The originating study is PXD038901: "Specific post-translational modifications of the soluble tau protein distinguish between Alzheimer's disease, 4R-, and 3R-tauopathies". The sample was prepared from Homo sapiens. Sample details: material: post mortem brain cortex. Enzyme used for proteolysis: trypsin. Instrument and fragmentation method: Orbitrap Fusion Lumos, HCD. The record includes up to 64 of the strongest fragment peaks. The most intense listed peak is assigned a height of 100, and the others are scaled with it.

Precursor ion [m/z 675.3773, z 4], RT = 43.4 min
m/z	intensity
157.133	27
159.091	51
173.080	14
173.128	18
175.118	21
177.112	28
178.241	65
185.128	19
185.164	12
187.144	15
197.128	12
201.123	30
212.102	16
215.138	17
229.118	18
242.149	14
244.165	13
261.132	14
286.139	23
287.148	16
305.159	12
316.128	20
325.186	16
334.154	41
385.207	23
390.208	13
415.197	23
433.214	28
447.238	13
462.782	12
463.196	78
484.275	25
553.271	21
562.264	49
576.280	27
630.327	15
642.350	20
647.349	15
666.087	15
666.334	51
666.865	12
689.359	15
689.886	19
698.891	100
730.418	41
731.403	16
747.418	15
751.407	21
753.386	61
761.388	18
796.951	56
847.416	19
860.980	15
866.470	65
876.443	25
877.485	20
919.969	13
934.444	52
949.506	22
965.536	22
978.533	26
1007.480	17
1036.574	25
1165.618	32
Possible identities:
1. KLLEGEENRITIPVQTFSNLQIR - 90%
Chemical formula: C119H200N34O37
Calculated mass: 2697.4814 Da
Backbone bonds with an ion: 8 of 22
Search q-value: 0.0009
Protein match: Glial fibrillary acidic protein (GFAP, P14136)
Species: Homo sapiens
Labelled peaks:
175.118 y1
325.186 PVQ internal
642.350 b11^2
689.886 b12-18^2
698.891 b12^2
730.418 y6
747.418 b13^2
796.951 b14^2
860.980 b15^2
877.485 y7
978.533 y8
1165.618 b10-17